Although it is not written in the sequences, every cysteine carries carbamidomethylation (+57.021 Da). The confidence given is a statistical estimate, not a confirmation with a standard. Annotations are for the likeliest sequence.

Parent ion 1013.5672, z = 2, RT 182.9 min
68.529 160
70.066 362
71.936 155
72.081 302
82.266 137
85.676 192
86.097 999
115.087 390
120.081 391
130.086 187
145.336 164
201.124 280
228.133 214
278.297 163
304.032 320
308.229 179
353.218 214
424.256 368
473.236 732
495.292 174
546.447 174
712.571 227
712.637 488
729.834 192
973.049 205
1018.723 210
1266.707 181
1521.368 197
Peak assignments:
ion	m/z
y4	473.236
b4	353.218
b5 +A	424.256
b6 +A	495.292
y1-NH3	130.086
a2	115.087
int(IN)	228.133
immonium P	70.066
immonium L/I	86.097
Putative peptide: AAPLAADINYLLTLLPNDK [60%]
Neutral mass: 2025.120 Da

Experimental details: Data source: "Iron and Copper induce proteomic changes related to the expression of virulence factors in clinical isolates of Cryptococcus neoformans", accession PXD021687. The sample was taken from Cryptococcus neoformans VNI. Conditions of this sample: strain: clinical isolate 2807 (VNI); material: cytoplasmic protein extract of yeast cells; medium: minimal medium. The proteins were cleaved with trypsin. Run on Q Exactive HF.